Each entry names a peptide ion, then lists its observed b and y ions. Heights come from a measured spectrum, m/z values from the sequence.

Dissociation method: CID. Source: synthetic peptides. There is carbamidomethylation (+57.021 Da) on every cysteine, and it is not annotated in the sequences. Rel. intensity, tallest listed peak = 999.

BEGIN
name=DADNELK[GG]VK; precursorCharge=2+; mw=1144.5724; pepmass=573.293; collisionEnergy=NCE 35
   mass/charge         I(rel)            Ion
--------------------------------------------
       187.071             70             b2
       246.181            320             y2
       301.205             10           y4++
       302.098             70             b3
       365.727             10           y5++
       416.141             80             b4
       422.748             60           y6++
       450.707             50           b7++
       480.261            310           y7++
       488.319            539             y3
       500.241             90           b8++
       515.780            999           y8++
       545.184            999             b5
       601.403            390             y4
       658.268            160             b6
       730.446            170             y5
       844.489            180             y6
       900.406            320             b7
       959.516            130             y7
       999.474            260             b8
END

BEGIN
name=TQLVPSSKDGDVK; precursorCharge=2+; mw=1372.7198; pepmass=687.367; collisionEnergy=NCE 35
   mass/charge         I(rel)            Ion
--------------------------------------------
       230.114            140             b2
       246.181             80             y2
       343.198            290             b3
       374.695             20           y7++
       418.230             50             y4
       442.266            130             b4
       466.738             40           y9++
       516.272             10          y10++
       533.257             20             y5
       564.780             10          b11++
       572.814             50          y11++
       614.314             10          b12++
       636.843             20          y12++
       661.352             40             y6
       748.384             10             y7
       835.416             20             y8
       932.468            999             y9
       956.505             60             b9
      1013.526             40            b10
      1031.537            140            y10
      1128.553            240            b11
      1144.621             90            y11
      1227.622             60            b12
END

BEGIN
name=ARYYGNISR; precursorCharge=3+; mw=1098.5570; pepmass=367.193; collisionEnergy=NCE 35
   mass/charge         I(rel)            Ion
--------------------------------------------
       175.119             60             y1
       188.121            100           y3++
       228.146             40             b2
       245.143            110           y4++
       262.151            999             y2
       273.653             40           y5++
       277.640             70           b4++
       306.150            180           b5++
       355.185            350           y6++
       375.235            539             y3
       391.209             30             b3
       419.714            559           b7++
       436.717             20           y7++
       463.230             20           b8++
       489.278            140             y4
       546.299             50             y5
       554.272            110             b4
       611.294            100             b5
       709.363             20             y6
       725.337            180             b6
END

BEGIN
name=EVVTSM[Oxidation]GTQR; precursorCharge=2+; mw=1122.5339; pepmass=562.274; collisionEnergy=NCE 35
   mass/charge         I(rel)            Ion
--------------------------------------------
       175.119             50             y1
       229.118            180             b2
       303.178            150             y2
       304.645             30           y5++
       328.187            130             b3
       348.161             20           y6++
       398.685            669           y7++
       404.225             90             y3
       429.234            100             b4
       448.219            899           y8++
       461.247            480             y4
       497.753             90           y9++
       516.266             20             b5
       608.282            330             y5
       663.302             60             b6
       695.314            679             y6
       720.323             10             b7
       796.362            999             y7
       821.371             30             b8
       895.430            370             y8
       949.430             40             b9
END

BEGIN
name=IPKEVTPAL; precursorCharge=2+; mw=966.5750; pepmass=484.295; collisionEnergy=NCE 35
   mass/charge         I(rel)            Ion
--------------------------------------------
       203.139             30             y2
       211.144             40             b2
       300.192            529             y3
       339.239             20             b3
       383.229             80           b7++
       401.239            290             y4
       418.747            769           b8++
       427.753            999           y8++
       468.282             10             b4
       567.350            260             b5
       668.398            699             b6
       757.445            150             y7
       765.451             20             b7
       836.488            200             b8
       854.498            270             y8
END